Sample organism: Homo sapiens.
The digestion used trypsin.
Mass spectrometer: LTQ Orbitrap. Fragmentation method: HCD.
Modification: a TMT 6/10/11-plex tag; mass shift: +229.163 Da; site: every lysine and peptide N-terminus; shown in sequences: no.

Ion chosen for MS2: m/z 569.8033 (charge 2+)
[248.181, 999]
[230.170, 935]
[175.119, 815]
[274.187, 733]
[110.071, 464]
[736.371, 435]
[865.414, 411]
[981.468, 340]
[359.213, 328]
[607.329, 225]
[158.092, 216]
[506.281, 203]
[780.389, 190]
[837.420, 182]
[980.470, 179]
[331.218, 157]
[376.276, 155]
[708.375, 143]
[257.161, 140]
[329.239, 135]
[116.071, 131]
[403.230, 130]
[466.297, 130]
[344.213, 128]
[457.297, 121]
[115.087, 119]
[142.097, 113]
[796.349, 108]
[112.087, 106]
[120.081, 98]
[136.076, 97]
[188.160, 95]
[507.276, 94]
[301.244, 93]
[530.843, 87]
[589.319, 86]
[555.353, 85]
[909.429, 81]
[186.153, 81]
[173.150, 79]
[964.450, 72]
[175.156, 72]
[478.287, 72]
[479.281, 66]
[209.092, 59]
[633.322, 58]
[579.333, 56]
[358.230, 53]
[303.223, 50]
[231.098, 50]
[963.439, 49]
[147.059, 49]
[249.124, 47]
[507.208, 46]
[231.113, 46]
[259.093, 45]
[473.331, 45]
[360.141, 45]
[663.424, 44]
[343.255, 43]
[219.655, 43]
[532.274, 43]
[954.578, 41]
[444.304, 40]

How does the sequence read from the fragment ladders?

Precursor record: m/z 569.8033 | charge 2+ | neutral mass 1137.592 Da.

y ions, from the C-terminus, starting at water plus a proton (19.018):
y1 175.119: +156.101 = R
y2 274.187: +99.068 = V
y3 403.230: +129.043 = E
y4 532.274: +129.044 = E
y5 633.322: +101.048 = T
y6 780.389: +147.067 = F
The last y ion falls 358.21 short of MH+, which corresponds to E with the terminal +229.16

b ions read from the N-terminal end; the starting point is a proton (1.007):
b1 359.213: +358.206 = E with the terminal +229.16
b2 506.281: +147.068 = F
b3 607.329: +101.048 = T
b4 736.371: +129.042 = E
b5 865.414: +129.043 = E
From the final b ion to the full peptide (MH+, water subtracted): 255.17 = a gap that may be R + V (this step gives no order)

We match the spectrum to EFTEEVR, calculated mass 1137.587 Da.

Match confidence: very strong, 99%
Marked peaks: Imm-R-17 = 112.087, Imm-F = 120.081, y1-17 = 158.092, y1 = 175.119, cleaved tag = 230.170, internal-TE = 231.098, internal-FT-18 = 231.113, internal-FT = 249.124, y2-17 = 257.161, internal-EE = 259.093, y2 = 274.187, a1 = 331.218, b1 = 359.213, internal-TEE = 360.141, y3 = 403.230, a2 = 478.287, b2 = 506.281, internal-FTEE = 507.208, y4 = 532.274, a3 = 579.333, b3-18 = 589.319, b3 = 607.329, y5 = 633.322, a4 = 708.375, b4 = 736.371, y6 = 780.389, a5 = 837.420, b5 = 865.414